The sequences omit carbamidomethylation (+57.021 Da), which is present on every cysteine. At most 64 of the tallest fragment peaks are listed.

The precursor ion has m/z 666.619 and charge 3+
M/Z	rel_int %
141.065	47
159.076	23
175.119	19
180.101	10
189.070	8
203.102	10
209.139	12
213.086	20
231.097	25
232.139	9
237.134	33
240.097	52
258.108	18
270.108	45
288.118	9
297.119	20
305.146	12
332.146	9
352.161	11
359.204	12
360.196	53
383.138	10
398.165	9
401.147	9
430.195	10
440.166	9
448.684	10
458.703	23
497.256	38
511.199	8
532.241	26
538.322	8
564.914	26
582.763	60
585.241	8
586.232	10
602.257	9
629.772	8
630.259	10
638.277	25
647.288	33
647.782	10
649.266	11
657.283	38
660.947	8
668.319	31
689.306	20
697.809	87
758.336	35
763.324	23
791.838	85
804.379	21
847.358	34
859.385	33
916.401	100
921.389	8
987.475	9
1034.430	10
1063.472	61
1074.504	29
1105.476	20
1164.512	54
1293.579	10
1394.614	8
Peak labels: 175.119 [y1 +R], 232.139 [y2 +G], 360.196 [y4 +GA], 497.256 [y5 +H], 657.283 [y6 +C], 758.336 [y7 +T], 859.385 [y8 +T], 430.195 [y8^2], 916.401 [y9 +G], 458.703 [y9^2], 1063.472 [y10 +F], 532.241 [y10^2], 1164.512 [y11 +T], 582.763 [y11^2], 1293.579 [y12 +E], 647.288 [y12^2], 1394.614 [y13 +T], 697.809 [y13^2], 763.324 [y14^2 +M], 791.838 [y15^2 +G], 159.076 [b2 +GT], 288.118 [b3 +E], 638.277 [y12-18^2], 689.306 [y13-17^2], 847.358 [y16-17^2], 141.065 [b2-18], 270.108 [b3-18], 398.165 [b4-18], 586.232 [b6-18], 660.947 [p-17^3], 189.070 [internal GM], 203.102 [internal TT], 213.086 [internal TE-18], 231.097 [internal TE], 240.097 [internal EQ-18], 258.108 [internal EQ], 332.146 [internal TET]
Matches:
1) GTEQGMTETFGTTCHGAGR (99%)
Modified residues: only the fixed ones
Matched intensity: 76%
Protein match: RNA-splicing ligase RtcB homolog (RTCB, Q9Y3I0)
Protein's organism: Homo sapiens
Order taken from the database: G1-T2, G16-A17

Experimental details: Species of origin: Homo sapiens. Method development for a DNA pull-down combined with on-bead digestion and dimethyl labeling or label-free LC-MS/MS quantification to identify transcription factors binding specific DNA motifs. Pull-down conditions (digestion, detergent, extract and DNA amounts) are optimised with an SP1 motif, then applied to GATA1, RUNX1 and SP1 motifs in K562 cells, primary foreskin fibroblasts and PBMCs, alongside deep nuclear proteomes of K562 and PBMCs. The sample: strain: K562; treatment: none (nuclear proteome); extract: nuclear extract, FASP digest; method: label-free, SAX fractionation; fraction: SAX pH 5. These are HCD spectra.